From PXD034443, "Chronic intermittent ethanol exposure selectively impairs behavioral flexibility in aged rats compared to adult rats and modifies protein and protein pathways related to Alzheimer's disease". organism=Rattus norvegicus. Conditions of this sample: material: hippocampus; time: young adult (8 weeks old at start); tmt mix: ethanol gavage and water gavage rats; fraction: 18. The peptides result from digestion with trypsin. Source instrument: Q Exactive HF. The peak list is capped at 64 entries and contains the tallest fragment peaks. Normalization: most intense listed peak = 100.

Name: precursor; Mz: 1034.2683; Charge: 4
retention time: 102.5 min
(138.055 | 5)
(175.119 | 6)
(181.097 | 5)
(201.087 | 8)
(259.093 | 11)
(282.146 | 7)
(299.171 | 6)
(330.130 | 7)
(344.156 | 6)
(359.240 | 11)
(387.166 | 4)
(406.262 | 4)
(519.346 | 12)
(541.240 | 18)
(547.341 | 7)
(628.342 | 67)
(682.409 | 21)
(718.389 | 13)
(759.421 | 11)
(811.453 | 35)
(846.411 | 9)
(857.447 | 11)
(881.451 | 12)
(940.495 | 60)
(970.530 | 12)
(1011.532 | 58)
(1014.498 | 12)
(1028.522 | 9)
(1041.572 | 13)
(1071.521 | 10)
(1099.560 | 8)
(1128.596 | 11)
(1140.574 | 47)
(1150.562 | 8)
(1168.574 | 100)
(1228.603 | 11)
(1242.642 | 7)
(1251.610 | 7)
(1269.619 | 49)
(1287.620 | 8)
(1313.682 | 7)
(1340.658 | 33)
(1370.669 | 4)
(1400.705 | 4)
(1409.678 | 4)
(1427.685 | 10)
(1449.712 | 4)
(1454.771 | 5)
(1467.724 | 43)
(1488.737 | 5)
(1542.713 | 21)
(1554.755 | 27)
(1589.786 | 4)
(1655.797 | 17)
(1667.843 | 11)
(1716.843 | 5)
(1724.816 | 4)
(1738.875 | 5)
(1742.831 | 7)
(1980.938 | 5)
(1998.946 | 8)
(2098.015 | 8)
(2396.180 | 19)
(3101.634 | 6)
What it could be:
#1 [+304.2071]-TLYEEAEEASDISQQVANLAISPTTPGPAW[+31.9898]PGDALR	probable
Modified residues: a TMTpro tag on the N-terminus and dioxidation on W30
Formula: C174[13C]7H282N44[15N]2O64
Calculated mass: 4133.0402 Da
Error: +1.0 ppm
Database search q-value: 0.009
Protein's organism: Rattus norvegicus
Precursor neutral mass: 4133.044 Da
Ion assignments: y11 1168.574; y6 628.342; b5 940.495; b6 1011.532; b8 1269.619; b7 1140.574; y14 1467.724; b4 811.453; b9 1340.658; y15 1554.755; b3 682.409; b11 1542.713; b19 2396.180; int. PGPAW[+31.9898] 541.240; b12 1655.797; y9 1014.498; b2 519.346; int. EE 259.093; y3 359.240; y16 1667.843; b10 1427.685; y10 1071.521; y7 846.411; b15 1998.946; int. EA 201.087; y11-H2O 1150.562; b16 2098.015; int. EEA 330.130; b13 1742.831; b8-H2O 1251.610; int. QVA 299.171; y1 175.119; int. SQQ 344.156; b15-H2O 1980.938; y17 1738.875; y29-H2O++ 1488.737; y13 1370.669; b1 406.262; b10-H2O 1409.678; int. PAW[+31.9898] 387.166; y14-H2O 1449.712; b13-H2O 1724.816